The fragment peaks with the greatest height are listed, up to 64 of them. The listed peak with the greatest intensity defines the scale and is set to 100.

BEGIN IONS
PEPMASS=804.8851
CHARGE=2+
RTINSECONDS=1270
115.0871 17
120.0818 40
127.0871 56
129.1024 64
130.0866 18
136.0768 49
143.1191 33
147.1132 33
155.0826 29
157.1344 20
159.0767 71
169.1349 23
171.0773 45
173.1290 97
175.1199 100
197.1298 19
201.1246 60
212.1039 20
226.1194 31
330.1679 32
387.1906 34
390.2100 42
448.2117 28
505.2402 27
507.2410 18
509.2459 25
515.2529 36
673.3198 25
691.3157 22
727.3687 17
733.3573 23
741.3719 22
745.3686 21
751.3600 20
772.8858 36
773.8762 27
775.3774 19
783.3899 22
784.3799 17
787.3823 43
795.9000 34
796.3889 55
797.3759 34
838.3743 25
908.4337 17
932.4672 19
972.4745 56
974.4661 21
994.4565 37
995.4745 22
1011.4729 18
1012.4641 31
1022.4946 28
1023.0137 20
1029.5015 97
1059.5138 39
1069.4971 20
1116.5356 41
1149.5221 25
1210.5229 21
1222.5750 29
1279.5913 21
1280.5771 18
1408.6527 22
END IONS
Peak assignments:
| m/z | ion |
|---|---|
| 175.1199 | y1 |
| 390.2100 | y4 |
| 505.2402 | y5 |
| 1029.5015 | y9 |
| 515.2529 | y9++ |
| 1116.5356 | y10 |
| 1279.5913 | y11 |
| 1408.6527 | y12 |
| 201.1246 | b2 |
| 330.1679 | b3 |
| 173.1290 | a2 |
| 136.0768 | immonium Y |
Assignment: SIEYSPQLE(cam)DAGSR
Certainty: 0.70
Close rivals: nothing close

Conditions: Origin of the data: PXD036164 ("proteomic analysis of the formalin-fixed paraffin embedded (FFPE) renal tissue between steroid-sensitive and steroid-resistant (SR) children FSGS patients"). This one is from Homo sapiens. The digestion used trypsin. Instrument: Q Exactive HF, HCD.